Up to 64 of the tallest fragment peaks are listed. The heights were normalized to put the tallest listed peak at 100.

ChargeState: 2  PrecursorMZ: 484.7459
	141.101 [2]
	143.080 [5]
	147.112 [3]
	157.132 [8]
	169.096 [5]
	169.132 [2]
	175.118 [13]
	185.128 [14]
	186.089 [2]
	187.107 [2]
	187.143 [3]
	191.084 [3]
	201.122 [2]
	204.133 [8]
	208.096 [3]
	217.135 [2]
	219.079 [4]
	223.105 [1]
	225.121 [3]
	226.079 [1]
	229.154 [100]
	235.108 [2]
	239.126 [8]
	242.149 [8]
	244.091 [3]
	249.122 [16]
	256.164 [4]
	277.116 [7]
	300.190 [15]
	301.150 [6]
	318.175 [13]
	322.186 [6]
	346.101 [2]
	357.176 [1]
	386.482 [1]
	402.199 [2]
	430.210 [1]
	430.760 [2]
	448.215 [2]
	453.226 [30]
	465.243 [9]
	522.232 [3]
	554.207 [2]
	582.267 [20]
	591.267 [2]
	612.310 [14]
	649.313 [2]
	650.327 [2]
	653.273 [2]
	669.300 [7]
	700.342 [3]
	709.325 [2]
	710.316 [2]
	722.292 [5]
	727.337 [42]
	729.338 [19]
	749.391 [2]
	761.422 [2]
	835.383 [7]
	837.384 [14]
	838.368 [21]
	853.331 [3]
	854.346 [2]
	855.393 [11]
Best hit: LQDFFNGK [0.99]
Modified residues: none | Chemical formula: C45H65N11O13 | Monoisotopic mass: 967.4763 Da | Error: +0.9 ppm | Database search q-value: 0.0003 | Measured neutral mass: 967.477 Da | Residues whose order the peaks leave open: none
Peak assignments: 147.112 y1, 187.107 y2-NH3, 204.133 y2, 225.121 b2-NH3, 242.149 b2, 301.150 y3-NH3, 318.175 y3, 357.176 b3, 448.215 y4-NH3, 465.243 y4, 612.310 y5, 709.325 y6-H2O, 710.316 y6-NH3, 727.337 y6, 837.384 y7-H2O, 838.368 y7-NH3, 855.393 y7

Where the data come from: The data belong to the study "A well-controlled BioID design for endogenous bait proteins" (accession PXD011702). The sample under study is from Homo sapiens. The study develops a BioID proximity-labelling design for endogenous p53 in which a T2A-BirA* module is knocked into the TP53 locus and a base editor converts T2A cleavage into a p53-BirA* fusion, giving isogenic control and bait populations. Endogenous-design samples are compared with forced overexpression of p53-BirA* and parental controls by label-free quantification after doxorubicin treatment, in biological triplicate. Conditions of this sample: strain: HCT116; material: cells; treatment: doxorubicin and biotin; dose: doxorubicin 1 µM; biotin 50 µM; time: 24 h; medium: McCoy's 5A with dialyzed FBS; extract: streptavidin enrichment of biotinylated proteins. Proteins were digested with trypsin. Which instrument? Q Exactive. The software merged each recognised isotope cluster into one peak at charge 1.